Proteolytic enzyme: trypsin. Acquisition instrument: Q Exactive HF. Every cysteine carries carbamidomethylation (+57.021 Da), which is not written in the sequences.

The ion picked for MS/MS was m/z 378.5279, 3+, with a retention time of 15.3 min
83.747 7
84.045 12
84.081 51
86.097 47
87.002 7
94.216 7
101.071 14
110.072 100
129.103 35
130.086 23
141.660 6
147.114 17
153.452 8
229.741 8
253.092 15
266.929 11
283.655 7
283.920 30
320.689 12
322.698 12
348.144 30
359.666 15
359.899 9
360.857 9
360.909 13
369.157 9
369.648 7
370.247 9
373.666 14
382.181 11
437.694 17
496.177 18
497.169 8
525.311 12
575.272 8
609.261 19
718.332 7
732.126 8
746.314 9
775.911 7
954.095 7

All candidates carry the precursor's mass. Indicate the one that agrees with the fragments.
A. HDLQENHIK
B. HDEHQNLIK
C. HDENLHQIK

Option C: HDENLHQIK. Matched b and y fragment ions: 3 for A, 3 for B and 8 for C.

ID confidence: 99%
Annotation: {"84.045": "immonium E-H2O", "84.081": "immonium K-NH3", "86.097": "immonium L/I", "101.071": "immonium Q", "110.072": "immonium H", "129.103": "y1-H2O", "130.086": "y1-NH3", "147.114": "y1", "253.092": "b2", "373.666": "b6++", "437.694": "b7++", "496.177": "b4", "525.311": "y4", "609.261": "b5", "746.314": "b6"}